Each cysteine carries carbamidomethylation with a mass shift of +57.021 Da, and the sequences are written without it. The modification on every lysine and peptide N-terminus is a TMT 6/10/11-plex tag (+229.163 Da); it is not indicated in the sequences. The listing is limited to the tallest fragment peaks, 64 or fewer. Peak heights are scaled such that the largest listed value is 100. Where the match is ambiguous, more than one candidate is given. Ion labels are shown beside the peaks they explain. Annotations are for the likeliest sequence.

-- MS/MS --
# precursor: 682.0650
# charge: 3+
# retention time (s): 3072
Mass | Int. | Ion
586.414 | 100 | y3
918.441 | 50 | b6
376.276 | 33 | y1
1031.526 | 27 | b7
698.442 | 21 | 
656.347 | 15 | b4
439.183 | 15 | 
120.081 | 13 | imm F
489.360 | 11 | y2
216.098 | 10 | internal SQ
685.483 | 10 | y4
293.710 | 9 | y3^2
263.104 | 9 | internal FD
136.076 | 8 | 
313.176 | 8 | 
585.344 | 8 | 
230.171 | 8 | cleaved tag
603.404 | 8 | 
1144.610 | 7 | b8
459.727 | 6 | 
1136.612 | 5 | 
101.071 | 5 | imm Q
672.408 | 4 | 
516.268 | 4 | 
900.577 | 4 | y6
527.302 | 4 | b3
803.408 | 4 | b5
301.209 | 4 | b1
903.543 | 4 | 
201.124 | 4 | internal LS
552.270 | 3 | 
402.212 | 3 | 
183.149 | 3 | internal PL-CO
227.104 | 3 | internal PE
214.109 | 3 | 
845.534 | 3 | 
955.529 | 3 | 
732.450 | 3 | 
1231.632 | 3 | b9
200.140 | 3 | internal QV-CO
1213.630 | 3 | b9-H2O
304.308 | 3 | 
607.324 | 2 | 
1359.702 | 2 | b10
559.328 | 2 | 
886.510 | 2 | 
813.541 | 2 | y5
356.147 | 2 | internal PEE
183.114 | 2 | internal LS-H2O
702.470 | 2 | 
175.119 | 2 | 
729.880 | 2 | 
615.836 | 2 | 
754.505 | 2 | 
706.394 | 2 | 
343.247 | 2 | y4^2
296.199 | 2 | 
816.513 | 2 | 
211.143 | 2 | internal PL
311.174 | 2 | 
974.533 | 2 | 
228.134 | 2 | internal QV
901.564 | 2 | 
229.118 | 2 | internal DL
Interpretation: APEEFDLLSQVPLK
Posterior probability: 0.99
Modifications: only the fixed ones | Calculated mass: 2043.1658 Da | Mass error: +3.6 ppm | Share of listed intensity explained: 72% | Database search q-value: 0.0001 | From protein: Trimethyllysine dioxygenase, mitochondrial (Tmlhe, Q91ZW6) | Protein positions: 285-298 | Order not shown by the fragments: P2-E3

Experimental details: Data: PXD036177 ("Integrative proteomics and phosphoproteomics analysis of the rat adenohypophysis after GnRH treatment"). organism=Rattus norvegicus. The sample: material: adenohypophysis; multiplexed conditions: negative control and GnRH (gonadorelin) treated. Cleaved with trypsin. Spectra were acquired by HCD fragmentation; the instrument was Q Exactive HF.